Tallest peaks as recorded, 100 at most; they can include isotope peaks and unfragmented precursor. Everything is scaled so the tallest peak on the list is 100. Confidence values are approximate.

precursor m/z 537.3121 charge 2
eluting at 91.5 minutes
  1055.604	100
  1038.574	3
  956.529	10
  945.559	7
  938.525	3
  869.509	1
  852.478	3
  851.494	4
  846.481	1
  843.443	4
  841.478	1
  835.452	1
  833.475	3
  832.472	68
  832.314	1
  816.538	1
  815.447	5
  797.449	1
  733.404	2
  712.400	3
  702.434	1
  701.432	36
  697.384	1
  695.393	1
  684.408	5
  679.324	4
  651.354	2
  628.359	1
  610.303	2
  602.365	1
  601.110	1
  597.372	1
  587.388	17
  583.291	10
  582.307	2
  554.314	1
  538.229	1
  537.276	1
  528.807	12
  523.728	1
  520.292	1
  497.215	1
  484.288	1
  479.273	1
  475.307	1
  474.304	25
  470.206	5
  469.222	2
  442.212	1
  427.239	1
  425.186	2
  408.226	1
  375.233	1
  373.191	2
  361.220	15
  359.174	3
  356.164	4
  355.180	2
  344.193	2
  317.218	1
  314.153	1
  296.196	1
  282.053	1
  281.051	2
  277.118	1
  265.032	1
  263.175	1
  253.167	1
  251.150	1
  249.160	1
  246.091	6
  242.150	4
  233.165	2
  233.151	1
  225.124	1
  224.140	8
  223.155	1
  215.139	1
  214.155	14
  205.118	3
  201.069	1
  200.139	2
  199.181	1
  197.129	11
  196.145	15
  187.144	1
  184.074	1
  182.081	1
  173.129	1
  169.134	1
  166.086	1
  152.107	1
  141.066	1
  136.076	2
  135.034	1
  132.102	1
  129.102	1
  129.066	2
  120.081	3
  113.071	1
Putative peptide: QLMNLIRSV - 99%
Chemical formula: C46H84N14O13S
Precursor error: +3.1 ppm
Explained intensity: 55%
Annotated peaks:
205.118: y2
214.155: a2
224.140: b2-H2O
225.124: b2-NH3
242.150: b2
246.091: int. MN
344.193: y3-NH3
355.180: b3-H2O
356.164: b3-NH3
359.174: int. LMN
361.220: y3
373.191: b3
408.226: y7-NH3²⁺
469.222: b4-H2O
470.206: b4-NH3
474.304: y4
475.307: y4 iso1
582.307: b5-H2O
583.291: b5-NH3
587.388: y5
684.408: y6-NH3
695.393: b6-H2O
701.432: y6
702.434: y6 iso1
815.447: y7-NH3
832.472: y7
833.475: y7 iso1
851.494: b7-H2O
852.478: b7-NH3
869.509: b7
938.525: b8-H2O
945.559: y8
956.529: b8

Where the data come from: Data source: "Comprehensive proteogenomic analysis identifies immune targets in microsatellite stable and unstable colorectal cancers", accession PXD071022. Sample source (organism): Homo sapiens. Recorded for this sample: material: primary tumor tissue (colon); clinical group: colorectal adenocarcinoma; extract: HLA class I peptides (W6/32 immunoprecipitation). Enzyme: none (no digestion step). Measurements were performed with Orbitrap Ascend as the instrument.